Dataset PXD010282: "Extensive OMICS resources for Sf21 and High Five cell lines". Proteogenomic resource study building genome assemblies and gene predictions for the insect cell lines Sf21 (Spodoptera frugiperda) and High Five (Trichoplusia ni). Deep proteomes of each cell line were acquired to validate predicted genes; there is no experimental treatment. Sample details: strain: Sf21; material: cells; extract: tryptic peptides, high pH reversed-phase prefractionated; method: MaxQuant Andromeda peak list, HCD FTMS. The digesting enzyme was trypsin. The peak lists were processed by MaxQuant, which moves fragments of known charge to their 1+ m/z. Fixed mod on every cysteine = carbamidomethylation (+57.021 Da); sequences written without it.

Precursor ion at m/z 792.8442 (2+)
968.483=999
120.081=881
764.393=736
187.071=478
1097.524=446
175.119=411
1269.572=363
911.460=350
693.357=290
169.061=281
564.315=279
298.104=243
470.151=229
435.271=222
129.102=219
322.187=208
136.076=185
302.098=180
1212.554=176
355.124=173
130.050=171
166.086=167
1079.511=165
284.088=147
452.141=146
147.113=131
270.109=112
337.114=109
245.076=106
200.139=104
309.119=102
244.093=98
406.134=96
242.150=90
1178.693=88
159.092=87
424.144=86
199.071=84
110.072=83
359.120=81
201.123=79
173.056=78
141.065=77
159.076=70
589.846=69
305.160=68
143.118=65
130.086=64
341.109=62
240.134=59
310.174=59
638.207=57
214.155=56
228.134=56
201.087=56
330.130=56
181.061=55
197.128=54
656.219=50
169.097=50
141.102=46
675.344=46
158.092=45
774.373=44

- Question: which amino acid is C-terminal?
  Arginine (R)

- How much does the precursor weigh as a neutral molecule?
  Neutral mass: 1583.674 Da; formula: (m/z − 1.00728) × 2.

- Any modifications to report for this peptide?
  No reportable modification.

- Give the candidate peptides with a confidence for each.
  EGEGDEGFAEELFR
Probability correct: 99%

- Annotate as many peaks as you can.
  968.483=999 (y8)
120.081=881 (F immonium)
764.393=736 (y6)
187.071=478 (b2)
1097.524=446 (y9)
175.119=411 (y1)
1269.572=363 (y11)
911.460=350 (y7)
693.357=290 (y5)
169.061=281 (b2-H2O)
564.315=279 (y4)
298.104=243 (b3-H2O)
470.151=229 (b5-H2O)
435.271=222 (y3)
129.102=219 (?)
322.187=208 (y2)
136.076=185 (?)
302.098=180 (int(EGD))
1212.554=176 (y10)
355.124=173 (b4-H2O)
130.050=171 (?)
166.086=167 (?)
1079.511=165 (y9-H2O)
284.088=147 (int(EGD-H2O))
452.141=146 (?)
147.113=131 (?)
270.109=112 (?)
337.114=109 (?)
245.076=106 (int(DE))
200.139=104 (?)
309.119=102 (?)
244.093=98 (int(GEG))
406.134=96 (?)
242.150=90 (?)
1178.693=88 (?)
159.092=87 (?)
424.144=86 (?)
199.071=84 (?)
110.072=83 (?)
359.120=81 (int(GEGD))
201.123=79 (?)
173.056=78 (int(GD))
141.065=77 (?)
159.076=70 (a2)
589.846=69 (?)
305.160=68 (y2-NH3)
143.118=65 (?)
130.086=64 (?)
341.109=62 (?)
240.134=59 (?)
310.174=59 (?)
638.207=57 (?)
214.155=56 (?)
228.134=56 (?)
201.087=56 (int(AE))
330.130=56 (int(AEE))
181.061=55 (?)
197.128=54 (?)
656.219=50 (b7-H2O)
169.097=50 (?)
141.102=46 (?)
675.344=46 (y5-H2O)
158.092=45 (y1-NH3)
774.373=44 (?)

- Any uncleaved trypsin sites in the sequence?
  None were missed.